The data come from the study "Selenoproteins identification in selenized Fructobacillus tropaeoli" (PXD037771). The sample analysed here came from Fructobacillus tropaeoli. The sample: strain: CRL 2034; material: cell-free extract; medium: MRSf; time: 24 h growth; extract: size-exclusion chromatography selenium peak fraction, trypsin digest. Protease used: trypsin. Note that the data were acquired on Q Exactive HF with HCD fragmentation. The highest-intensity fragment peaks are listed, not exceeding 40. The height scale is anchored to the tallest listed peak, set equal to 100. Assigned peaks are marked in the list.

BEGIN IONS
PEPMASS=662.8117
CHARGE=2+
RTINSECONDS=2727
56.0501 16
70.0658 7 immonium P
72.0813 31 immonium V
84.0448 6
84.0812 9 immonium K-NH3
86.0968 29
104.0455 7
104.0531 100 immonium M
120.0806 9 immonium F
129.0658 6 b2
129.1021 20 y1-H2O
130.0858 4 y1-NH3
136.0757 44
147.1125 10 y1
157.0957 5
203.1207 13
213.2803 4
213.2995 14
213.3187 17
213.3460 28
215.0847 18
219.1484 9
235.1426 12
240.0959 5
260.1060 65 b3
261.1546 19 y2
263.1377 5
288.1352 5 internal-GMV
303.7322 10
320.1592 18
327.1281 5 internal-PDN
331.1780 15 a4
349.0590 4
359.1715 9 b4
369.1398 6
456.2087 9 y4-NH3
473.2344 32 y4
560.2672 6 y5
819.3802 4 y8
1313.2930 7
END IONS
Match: AGMVFSATSPDNK
P(correct): 99%
Modified residues: none
Chemical formula: C56H89N15O20S
Matched intensity: 57%
Bond coverage: 8 of 12
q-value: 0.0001
From protein: CTP synthase (pyrG, A0A3F3H0R7)
Species: Fructobacillus tropaeoli
Order not shown by the fragments: A1-G2, S6-T8, P10-D11